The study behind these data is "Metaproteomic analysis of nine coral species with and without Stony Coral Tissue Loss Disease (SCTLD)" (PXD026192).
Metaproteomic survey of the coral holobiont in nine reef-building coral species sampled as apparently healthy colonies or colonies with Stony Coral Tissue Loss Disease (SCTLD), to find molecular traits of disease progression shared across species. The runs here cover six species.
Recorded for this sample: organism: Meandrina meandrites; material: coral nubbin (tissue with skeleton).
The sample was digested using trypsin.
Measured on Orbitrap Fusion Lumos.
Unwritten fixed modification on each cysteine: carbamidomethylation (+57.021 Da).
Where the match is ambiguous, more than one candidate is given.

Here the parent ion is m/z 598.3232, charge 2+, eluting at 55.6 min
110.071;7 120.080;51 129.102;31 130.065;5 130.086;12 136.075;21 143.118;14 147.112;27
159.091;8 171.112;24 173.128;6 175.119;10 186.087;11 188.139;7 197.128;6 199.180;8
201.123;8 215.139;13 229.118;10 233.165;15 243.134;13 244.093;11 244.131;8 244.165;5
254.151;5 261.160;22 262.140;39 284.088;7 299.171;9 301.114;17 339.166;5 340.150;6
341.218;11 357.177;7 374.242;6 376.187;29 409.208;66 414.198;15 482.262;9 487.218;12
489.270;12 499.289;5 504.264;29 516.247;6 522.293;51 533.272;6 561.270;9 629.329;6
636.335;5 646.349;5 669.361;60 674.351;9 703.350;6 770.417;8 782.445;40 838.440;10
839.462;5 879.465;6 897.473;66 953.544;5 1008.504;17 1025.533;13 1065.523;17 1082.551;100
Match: LGQDLFLFN(+0.98)K (very strong, 98%)
Precursor mass error: +2.8 ppm
Bond coverage: 9 of 9
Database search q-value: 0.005
Precursor neutral mass: 1194.632 Da
Stretches of unproven order: none
Fragment assignments: {"y1": 147.112, "y2": 262.140, "y3": 409.208, "y4": 522.293, "y5": 669.361, "y6": 782.445, "y7": 897.473, "y8": 1025.533, "y9": 1082.551, "b2": 171.112, "b3": 299.171, "b4": 414.198, "b6": 674.351, "y1-H2O": 129.102, "y1-NH3": 130.086, "y2-H2O": 244.131, "y7-H2O": 879.465, "y8-NH3": 1008.504, "y8-H2O^2": 504.264, "y9-NH3": 1065.523, "y9-NH3^2": 533.272, "a2": 143.118, "int(GQ)": 186.087, "int(DL-CO)": 201.123, "int(DL)": 229.118, "int(LF-CO)": 233.165, "int(QD)": 244.093, "int(LF)": 261.160, "int(GQD)": 301.114, "int(QDL)": 357.177, "int(LFL)": 374.242, "int(DLF)": 376.187, "int(DLFL)": 489.270, "F immonium": 120.080}